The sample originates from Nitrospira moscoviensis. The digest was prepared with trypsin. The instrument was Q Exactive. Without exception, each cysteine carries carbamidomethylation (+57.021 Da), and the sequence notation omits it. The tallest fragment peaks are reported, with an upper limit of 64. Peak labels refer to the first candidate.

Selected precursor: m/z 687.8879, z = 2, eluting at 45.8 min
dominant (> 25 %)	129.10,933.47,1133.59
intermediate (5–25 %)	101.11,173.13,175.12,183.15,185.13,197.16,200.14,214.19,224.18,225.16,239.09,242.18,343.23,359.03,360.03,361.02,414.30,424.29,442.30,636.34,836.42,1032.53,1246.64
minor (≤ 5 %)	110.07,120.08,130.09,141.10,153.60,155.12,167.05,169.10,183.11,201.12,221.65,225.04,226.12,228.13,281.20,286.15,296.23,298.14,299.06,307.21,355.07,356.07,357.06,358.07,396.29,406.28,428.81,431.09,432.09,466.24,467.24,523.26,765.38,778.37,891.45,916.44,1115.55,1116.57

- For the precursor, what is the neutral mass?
  (m/z − 1.00728) × 2 = 1373.761 Da.

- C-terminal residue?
  It is arginine (R).

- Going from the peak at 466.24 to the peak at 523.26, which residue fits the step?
  For a gap of 57.02, the match is glycine (G), with residue mass 57.02.

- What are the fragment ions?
  y1 +R 175.12 | y4 +YGA 466.24 | y5 +G 523.26 | y6 +L 636.34 | y7 +E 765.38 | y8 +A 836.42 | y9 +P 933.47 | y11 +TV 1133.59 | b2 +KL 242.18 | b3 +T 343.23 | b4 +V 442.30 | y9-NH3 916.44 | y11-NH3 1116.57 | b2-H2O 224.18 | b2-NH3 225.16 | b4-H2O 424.29 | a1 101.11 | a2 214.19 | a4 414.30 | internal PA-CO 141.10 | internal PA 169.10 | internal TV-CO 173.13 | internal TV-H2O 183.11 | internal TV 201.12 | internal PAE 298.14

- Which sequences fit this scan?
  KLTVPAELGYGAR
ID confidence: near certain

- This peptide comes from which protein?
  Peptidyl-prolyl cis-trans isomerase (fbp, A0A0K2G7T4), residues 112 to 124.

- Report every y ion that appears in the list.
  y1, y4, y5, y6, y7, y8, y9 and y11.

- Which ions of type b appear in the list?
  b2, b3 and b4.

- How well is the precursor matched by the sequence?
  Calc. m/z 687.8906, error -4.0 ppm.